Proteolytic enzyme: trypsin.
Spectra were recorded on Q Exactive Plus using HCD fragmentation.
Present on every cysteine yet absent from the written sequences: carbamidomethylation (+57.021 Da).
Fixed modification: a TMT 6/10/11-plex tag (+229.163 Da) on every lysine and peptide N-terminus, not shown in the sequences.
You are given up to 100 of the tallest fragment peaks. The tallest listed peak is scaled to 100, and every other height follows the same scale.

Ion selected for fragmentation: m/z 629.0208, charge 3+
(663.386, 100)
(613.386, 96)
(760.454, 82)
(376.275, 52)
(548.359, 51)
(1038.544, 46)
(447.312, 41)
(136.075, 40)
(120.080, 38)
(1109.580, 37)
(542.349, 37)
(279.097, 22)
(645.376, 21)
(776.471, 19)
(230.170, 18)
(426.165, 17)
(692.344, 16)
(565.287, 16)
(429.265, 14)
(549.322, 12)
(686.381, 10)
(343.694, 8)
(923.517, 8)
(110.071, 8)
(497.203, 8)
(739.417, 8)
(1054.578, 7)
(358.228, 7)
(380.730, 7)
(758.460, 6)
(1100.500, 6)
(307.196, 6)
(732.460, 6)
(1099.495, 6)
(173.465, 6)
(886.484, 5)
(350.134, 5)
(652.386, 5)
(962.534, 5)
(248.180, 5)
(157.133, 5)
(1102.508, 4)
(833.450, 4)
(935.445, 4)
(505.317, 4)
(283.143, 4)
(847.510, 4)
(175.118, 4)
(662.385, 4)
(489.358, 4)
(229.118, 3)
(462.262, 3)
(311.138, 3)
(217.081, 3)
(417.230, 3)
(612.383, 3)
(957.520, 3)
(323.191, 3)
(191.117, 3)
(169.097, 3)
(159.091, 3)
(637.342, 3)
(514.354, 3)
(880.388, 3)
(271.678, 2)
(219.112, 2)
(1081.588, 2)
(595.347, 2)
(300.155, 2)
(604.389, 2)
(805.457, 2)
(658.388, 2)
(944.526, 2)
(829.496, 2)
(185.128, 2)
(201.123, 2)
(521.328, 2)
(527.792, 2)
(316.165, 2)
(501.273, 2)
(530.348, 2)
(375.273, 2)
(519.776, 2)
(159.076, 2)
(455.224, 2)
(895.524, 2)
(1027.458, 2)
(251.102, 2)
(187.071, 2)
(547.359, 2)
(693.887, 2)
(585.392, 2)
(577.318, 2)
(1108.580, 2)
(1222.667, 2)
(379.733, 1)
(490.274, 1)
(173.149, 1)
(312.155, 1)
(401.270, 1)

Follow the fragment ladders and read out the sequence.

Since the precursor at m/z 629.0208 has charge 3+, its neutral mass is 1884.041 Da.

y ions read from the C-terminal end; the starting point is water plus a proton (19.018):
y1 376.275: +357.257 = K(+229.16)
y2 447.312: +71.037 = A
y3 548.359: +101.047 = T
y4 663.386: +115.027 = D
y5 776.471: +113.085 = L/I
y6 847.510: +71.039 = A
y7 962.534: +115.024 = D
MH+ minus the last y ion: 922.51 = an unassigned stretch

The b series is read from the N-terminus and starts from a proton (1.007):
b1 358.228: +357.221 = Q with the terminal +229.16
b2 429.265: +71.037 = A
b3 542.349: +113.084 = L/I
b4 613.386: +71.037 = A
b5 760.454: +147.068 = F
b6 923.517: +163.063 = Y
b7 1038.544: +115.027 = D
b8 1109.580: +71.036 = A
b9 1222.667: +113.087 = L/I

The peptide assignment is QAIAFYDAIDTAK, for which the calculated mass is 1884.040 Da. The steps do not tell L from I, so the letters chosen there are not shown by the ladders.

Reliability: 99%
Peak assignments:
ion	m/z
immonium F	120.08
immonium Y	136.08
int AI-CO	157.13
int DA-CO	159.08
int AI	185.13
int DA	187.07
int AF-CO	191.12
int ID-CO	201.12
int DT	217.08
int AF	219.11
int ID	229.12
intact tag	230.17
int YD-CO	251.10
int YD	279.10
int FY-CO	283.14
int DAI	300.16
int FY	311.14
y4-H2O^2+	323.19
int YDA	350.13
b1	358.23
y1	376.28
y5-H2O^2+	379.73
a2	401.27
int FYD	426.17
b2	429.27
y2	447.31
int AFYD	497.20
a3	514.35
y3-H2O	530.35
b3	542.35
y3	548.36
a4	585.39
b4	613.39
y4-H2O	645.38
y4	663.39
a5	732.46
y5-H2O	758.46
b5	760.45
y5	776.47
y6-H2O	829.50
y6	847.51
a6	895.52
b6	923.52
y7-H2O	944.53
y7	962.53
b7	1038.54
a8	1081.59
y8-NH3	1108.58
b8	1109.58
b9	1222.67